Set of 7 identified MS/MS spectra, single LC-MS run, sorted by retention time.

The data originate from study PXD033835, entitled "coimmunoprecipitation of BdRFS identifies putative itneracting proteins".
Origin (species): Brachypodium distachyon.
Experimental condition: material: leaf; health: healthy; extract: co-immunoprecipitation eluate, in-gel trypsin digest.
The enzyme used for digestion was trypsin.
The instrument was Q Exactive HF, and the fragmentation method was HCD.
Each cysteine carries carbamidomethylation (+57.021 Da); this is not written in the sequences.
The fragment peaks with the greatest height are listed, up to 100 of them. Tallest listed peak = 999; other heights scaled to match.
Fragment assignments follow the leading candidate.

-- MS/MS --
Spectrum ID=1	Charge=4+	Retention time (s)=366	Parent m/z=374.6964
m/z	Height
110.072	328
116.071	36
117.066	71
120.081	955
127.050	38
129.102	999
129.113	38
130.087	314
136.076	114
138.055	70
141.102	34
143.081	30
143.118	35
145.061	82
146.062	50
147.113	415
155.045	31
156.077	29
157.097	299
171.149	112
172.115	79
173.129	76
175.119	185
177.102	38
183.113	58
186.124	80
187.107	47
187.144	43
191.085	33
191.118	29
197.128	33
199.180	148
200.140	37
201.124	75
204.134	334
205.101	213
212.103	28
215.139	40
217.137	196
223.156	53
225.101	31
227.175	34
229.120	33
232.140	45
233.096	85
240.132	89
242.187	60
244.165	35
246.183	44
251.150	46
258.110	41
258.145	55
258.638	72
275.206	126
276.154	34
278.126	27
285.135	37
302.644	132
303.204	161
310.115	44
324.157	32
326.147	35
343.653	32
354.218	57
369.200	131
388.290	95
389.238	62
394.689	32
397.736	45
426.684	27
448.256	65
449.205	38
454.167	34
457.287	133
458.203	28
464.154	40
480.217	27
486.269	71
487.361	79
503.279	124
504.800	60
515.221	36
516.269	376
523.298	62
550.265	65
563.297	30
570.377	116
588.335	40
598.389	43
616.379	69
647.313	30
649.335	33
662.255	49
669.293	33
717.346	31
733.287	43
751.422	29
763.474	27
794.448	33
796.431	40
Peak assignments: 147.113 [y(1)]; 275.206 [y(2)]; 388.290 [y(3)]; 487.361 [y(4)]; 763.474 [y(6)]; 733.287 [b(7)]; 129.102 [y(1)-H2O]; 130.087 [y(1)-NH3]; 598.389 [y(5)-H2O]; 669.293 [b(7)-CH4SO]; 191.085 [a(2)]; 120.081 [F immonium]; 129.113 [R immonium]
Rank 1: AM[Oxidation]REDGGFEVIKK
Confidence: fairly high
Calculated mass: 1494.7501 Da
Intensity explained: 33%

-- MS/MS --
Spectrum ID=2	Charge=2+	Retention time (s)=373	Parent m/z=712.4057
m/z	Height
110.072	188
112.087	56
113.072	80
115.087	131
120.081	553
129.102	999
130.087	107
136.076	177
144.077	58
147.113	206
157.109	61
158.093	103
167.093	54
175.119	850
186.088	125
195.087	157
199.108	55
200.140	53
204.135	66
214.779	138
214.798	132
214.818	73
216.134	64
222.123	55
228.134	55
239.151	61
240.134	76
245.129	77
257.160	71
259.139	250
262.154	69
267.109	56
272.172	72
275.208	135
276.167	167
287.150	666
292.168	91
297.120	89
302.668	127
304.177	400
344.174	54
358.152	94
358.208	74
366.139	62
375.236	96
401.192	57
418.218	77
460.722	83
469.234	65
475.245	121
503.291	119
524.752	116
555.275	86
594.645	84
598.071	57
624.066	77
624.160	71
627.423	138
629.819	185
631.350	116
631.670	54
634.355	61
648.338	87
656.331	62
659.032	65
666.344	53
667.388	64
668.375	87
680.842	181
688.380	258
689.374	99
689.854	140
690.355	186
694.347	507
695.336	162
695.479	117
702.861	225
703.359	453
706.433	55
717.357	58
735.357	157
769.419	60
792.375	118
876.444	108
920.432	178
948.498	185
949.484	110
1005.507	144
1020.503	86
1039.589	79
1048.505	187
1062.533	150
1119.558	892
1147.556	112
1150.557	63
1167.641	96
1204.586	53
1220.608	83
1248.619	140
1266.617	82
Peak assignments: 147.113 [y(1)]; 275.208 [y(2)]; 1039.589 [y(8)]; 1167.641 [y(9)]; 257.160 [b(2)]; 631.350 [b(5)]; 129.102 [y(1)-H2O]; 130.087 [y(1)-NH3]; 239.151 [b(2)-H2O]; 240.134 [b(2)-NH3]; 120.081 [F immonium]; 136.076 [Y immonium]
Rank 1: KQQFVNLQYKK
Confidence: fairly high
Calculated mass: 1422.7983 Da
Intensity explained: 18%

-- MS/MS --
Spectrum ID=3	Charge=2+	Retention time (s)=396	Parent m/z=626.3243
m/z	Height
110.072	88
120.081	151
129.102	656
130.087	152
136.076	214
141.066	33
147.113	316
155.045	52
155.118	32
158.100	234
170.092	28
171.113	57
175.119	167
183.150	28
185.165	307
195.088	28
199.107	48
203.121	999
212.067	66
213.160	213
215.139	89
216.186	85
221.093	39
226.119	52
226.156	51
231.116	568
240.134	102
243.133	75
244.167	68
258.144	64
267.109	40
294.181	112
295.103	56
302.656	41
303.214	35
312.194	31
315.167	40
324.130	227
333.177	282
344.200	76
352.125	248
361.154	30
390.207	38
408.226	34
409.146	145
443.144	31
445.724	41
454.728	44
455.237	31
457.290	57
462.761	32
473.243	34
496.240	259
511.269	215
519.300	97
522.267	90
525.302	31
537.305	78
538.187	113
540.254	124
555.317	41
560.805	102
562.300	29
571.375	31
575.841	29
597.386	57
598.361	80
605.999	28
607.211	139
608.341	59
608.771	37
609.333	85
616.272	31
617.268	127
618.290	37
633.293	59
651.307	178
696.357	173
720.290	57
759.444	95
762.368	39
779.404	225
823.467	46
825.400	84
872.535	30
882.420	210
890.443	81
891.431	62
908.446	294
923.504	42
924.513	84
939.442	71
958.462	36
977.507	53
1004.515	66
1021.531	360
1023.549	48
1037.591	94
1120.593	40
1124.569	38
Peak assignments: 147.113 [y(1)]; 294.181 [y(2)]; 408.226 [y(3)]; 522.267 [y(4)]; 651.307 [y(5)]; 779.404 [y(6)]; 390.207 [y(6)++]; 908.446 [y(7)]; 454.728 [y(7)++]; 1021.531 [y(8)]; 511.269 [y(8)++]; 1120.593 [y(9)]; 560.805 [y(9)++]; 231.116 [b(2)]; 344.200 [b(3)]; 473.243 [b(4)]; 958.462 [b(8)]; 129.102 [y(1)-H2O]; 130.087 [y(1)-NH3]; 633.293 [y(5)-H2O]; 890.443 [y(7)-H2O]; 445.724 [y(7)-H2O++]; 455.237 [b(4)-H2O]; 203.121 [a(2)]; 120.081 [F immonium]
Rank 1: MVIEKENNFK
Confidence: high
Calculated mass: 1250.6329 Da
Intensity explained: 44%

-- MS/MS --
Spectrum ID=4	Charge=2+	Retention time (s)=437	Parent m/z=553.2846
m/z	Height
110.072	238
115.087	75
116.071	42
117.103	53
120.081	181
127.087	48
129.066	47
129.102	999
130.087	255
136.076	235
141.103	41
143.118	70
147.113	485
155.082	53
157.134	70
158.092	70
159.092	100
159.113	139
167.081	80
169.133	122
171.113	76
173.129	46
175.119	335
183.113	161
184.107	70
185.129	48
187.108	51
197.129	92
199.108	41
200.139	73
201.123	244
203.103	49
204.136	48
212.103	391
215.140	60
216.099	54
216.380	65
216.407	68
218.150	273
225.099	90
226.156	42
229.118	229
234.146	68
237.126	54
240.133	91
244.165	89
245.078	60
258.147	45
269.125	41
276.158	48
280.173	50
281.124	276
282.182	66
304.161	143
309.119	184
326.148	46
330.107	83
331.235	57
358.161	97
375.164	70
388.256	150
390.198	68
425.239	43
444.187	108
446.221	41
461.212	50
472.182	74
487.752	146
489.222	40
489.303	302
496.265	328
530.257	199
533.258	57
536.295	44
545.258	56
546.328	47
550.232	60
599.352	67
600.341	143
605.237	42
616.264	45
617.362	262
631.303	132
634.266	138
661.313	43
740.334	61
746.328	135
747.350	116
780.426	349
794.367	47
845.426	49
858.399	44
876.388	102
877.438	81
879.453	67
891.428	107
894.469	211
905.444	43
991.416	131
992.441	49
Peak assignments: 147.113 [y(1)]; 218.150 [y(2)]; 331.235 [y(3)]; 388.256 [y(4)]; 489.303 [y(5)]; 617.362 [y(6)]; 780.426 [y(7)]; 894.469 [y(8)]; 496.265 [y(9)++]; 212.103 [b(3)]; 326.148 [b(4)]; 129.102 [y(1)-H2O]; 130.087 [y(1)-NH3]; 200.139 [y(2)-H2O]; 201.123 [y(2)-NH3]; 599.352 [y(6)-H2O]; 600.341 [y(6)-NH3]; 877.438 [y(8)-NH3]; 487.752 [y(9)-NH3++]; 309.119 [b(4)-NH3]; 472.182 [b(5)-NH3]; 184.107 [a(3)]; 269.125 [int. GPN]; 375.164 [int. PNY]; 136.076 [Y immonium]
Rank 1: GGPNYQTGLAK
Confidence: high
Calculated mass: 1104.5564 Da
Intensity explained: 47%

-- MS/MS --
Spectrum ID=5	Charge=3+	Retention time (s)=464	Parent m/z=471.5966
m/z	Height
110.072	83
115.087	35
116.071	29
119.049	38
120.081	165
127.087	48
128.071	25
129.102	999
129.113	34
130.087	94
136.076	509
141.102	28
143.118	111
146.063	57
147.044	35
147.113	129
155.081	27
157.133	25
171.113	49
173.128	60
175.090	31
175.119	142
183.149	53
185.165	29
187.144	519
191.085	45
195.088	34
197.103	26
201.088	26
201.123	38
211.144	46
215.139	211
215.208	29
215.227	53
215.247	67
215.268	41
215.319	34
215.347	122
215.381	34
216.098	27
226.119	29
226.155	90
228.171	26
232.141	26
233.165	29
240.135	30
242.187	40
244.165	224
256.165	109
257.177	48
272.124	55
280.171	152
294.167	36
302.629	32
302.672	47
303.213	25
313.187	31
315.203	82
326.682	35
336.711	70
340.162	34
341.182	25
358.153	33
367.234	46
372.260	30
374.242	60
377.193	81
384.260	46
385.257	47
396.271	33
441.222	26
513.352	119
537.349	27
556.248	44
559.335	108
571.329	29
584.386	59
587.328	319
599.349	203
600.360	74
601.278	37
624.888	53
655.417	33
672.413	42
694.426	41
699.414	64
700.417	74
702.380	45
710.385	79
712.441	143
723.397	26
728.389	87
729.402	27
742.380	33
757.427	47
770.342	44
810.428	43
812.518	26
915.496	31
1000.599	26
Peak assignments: 147.113 [y(1)]; 303.213 [y(2)]; 513.352 [y(4)]; 257.177 [y(4)++]; 584.386 [y(5)]; 699.414 [y(6)]; 242.187 [b(2)]; 601.278 [b(5)]; 129.102 [y(1)-H2O]; 130.087 [y(1)-NH3]; 129.113 [R immonium]
Rank 1: IKEDDIDAPLRK
Confidence: fairly high
Calculated mass: 1411.7671 Da
Intensity explained: 21%

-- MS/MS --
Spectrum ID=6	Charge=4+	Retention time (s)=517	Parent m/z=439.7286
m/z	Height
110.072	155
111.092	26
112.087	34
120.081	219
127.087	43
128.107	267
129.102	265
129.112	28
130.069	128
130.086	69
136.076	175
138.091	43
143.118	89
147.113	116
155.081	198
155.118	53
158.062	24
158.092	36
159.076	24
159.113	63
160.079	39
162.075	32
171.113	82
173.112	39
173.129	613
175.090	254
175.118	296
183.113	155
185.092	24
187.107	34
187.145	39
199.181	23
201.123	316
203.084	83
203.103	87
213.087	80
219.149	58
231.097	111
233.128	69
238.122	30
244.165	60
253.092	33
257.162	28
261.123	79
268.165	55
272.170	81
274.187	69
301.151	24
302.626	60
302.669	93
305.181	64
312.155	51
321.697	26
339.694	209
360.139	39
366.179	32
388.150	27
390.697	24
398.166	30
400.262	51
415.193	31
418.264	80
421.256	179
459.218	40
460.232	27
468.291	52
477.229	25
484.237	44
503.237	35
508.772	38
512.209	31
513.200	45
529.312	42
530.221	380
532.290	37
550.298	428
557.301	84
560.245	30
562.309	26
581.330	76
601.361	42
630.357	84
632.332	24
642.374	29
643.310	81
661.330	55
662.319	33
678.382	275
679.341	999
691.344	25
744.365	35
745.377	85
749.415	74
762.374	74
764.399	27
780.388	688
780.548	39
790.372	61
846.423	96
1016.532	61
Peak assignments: 175.118 [y(1)]; 272.170 [y(2)]; 400.262 [y(3)]; 529.312 [y(4)]; 630.357 [y(5)]; 745.377 [y(6)]; 846.423 [y(7)]; 1016.532 [y(9)]; 508.772 [y(9)++]; 557.301 [y(10)++]; 301.151 [b(3)]; 415.193 [b(4)]; 530.221 [b(5)]; 643.310 [b(6)]; 158.092 [y(1)-NH3]; 398.166 [b(4)-NH3]; 512.209 [b(5)-H2O]; 513.200 [b(5)-NH3]; 112.087 [R-NH3 immonium]; 129.112 [R immonium]
Rank 1: KGDNDLPGLTDTEKPR
Confidence: high
Calculated mass: 1754.8799 Da
Intensity explained: 16%

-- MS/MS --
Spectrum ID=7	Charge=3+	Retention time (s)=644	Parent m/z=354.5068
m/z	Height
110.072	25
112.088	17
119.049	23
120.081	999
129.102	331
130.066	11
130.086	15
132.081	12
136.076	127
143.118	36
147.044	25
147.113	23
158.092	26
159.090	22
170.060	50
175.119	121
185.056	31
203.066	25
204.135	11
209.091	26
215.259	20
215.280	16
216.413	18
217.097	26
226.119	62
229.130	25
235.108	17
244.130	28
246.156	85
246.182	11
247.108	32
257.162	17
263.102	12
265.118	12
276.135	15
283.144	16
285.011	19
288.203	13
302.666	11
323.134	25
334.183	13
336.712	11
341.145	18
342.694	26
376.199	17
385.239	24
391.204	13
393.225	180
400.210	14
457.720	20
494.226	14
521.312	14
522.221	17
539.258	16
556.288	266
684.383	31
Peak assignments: 175.119 [y(1)]; 246.156 [y(2)]; 393.225 [y(3)]; 556.288 [y(4)]; 684.383 [y(5)]; 342.694 [y(5)++]; 400.210 [y(6)++]; 457.720 [y(7)++]; 263.102 [b(2)]; 158.092 [y(1)-NH3]; 229.130 [y(2)-NH3]; 376.199 [y(3)-NH3]; 539.258 [y(4)-NH3]; 334.183 [y(5)-NH3++]; 391.204 [y(6)-H2O++]; 235.108 [a(2)]; 244.130 [int. DK]; 522.221 [int. DDKY]; 112.088 [R-NH3 immonium]; 120.081 [F immonium]; 136.076 [Y immonium]
Rank 1: FDDKYFAR
Confidence: high
Calculated mass: 1060.4978 Da
Intensity explained: 66%